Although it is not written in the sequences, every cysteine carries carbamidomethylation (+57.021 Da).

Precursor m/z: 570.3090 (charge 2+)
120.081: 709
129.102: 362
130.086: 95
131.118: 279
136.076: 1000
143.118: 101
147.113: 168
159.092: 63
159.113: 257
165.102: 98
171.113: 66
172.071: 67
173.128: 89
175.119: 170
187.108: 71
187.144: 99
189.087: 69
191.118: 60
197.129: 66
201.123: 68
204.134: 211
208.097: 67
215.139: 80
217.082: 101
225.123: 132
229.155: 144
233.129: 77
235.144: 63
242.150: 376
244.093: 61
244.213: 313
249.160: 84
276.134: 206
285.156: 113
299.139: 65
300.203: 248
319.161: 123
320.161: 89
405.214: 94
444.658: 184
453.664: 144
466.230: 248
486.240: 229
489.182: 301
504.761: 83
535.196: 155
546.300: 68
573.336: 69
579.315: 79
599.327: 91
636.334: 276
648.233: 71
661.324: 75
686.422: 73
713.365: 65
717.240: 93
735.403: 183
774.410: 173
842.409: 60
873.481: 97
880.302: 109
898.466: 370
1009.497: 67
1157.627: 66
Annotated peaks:
* 147.113 = y1
* 204.134 = y2
* 319.161 = y3
* 466.230 = y4
* 579.315 = y5
* 636.334 = y6
* 735.403 = y7
* 898.466 = y8
* 242.150 = b2
* 405.214 = b3
* 129.102 = y1-H2O
* 130.086 = y1-NH3
* 187.108 = y2-NH3
* 1009.497 = y9-NH3
* 504.761 = y9-H2O++
* 225.123 = b2-NH3
* 143.118 = int GI-CO
* 171.113 = int GI
* 320.161 = int YVG
* 120.081 = imm(F)
* 136.076 = imm(Y)
ID: IQYVGIFDGK - confident, 99%
Formula: C54H82N12O15; Calculated monoisotopic mass: 1138.6023 Da; Precursor mass error: +1.0 ppm; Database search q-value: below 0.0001; Protein match: Diaphanous protein, homolog 1, putative (EHI_192460, C4M1G6); Protein positions: 782-791; Protein's organism: Entamoeba histolytica; Neutral mass: 1138.603 Da

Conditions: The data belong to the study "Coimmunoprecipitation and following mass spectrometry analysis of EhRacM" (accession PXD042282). Sample source (organism): Entamoeba histolytica HM-1:IMSS. Experimental condition: strain: HM-1:IMSS; material: trophozoites; genotype: HA-EhRacM overexpression; treatment: DSP crosslinking; medium: BIS medium; extract: anti-HA co-immunoprecipitation eluate. enzyme=trypsin. The instrument was Orbitrap Fusion Lumos.